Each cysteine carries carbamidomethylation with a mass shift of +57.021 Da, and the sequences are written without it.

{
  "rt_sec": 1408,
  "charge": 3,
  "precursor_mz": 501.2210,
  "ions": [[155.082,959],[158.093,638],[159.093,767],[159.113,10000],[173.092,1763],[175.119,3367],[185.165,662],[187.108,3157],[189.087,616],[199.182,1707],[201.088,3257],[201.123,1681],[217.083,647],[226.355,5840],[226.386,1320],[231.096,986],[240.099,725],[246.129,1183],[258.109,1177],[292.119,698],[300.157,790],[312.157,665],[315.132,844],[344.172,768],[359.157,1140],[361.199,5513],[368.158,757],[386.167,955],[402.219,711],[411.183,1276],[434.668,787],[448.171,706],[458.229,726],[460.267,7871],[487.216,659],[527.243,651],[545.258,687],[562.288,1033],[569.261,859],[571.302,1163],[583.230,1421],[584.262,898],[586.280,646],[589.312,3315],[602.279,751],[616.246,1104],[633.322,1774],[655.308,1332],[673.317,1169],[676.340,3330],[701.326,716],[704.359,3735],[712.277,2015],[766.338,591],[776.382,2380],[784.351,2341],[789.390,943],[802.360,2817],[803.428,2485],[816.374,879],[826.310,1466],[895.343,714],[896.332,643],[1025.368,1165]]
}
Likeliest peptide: CLHGDENSEVWR
Confidence: 99%
Modifications: only the fixed ones
Molecular formula: C62H92N20O22S
Error: -0.3 ppm
Intensity explained: 35%
Bonds covered: 8 of 11
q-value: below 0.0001
From protein: F-box/SPRY domain-containing protein 1 (FBXO45, P0C2W1)
Protein's organism: Homo sapiens
Observed mass: 1500.641 Da
Fragment matches: 175.119 [y1], 361.199 [y2], 460.267 [y3], 589.312 [y4], 676.340 [y5], 411.183 [b3], 583.230 [b5], 292.119 [b5(2+)], 712.277 [b6], 826.310 [b7], 158.093 [y1-17], 344.172 [y2-17], 571.302 [y4-18], 895.343 [b8-18], 896.332 [b8-17], 448.171 [b8-18(2+)], 1025.368 [b9-17], 246.129 [a2], 159.093 [Imm-W]

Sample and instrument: The sample was taken from Homo sapiens. Sample conditions: strain: MCF7; material: cells; extract: pan-14-3-3 immunoprecipitation. Digestion was done with trypsin. Precursors were fragmented using HCD; instrument: Orbitrap Exploris 480.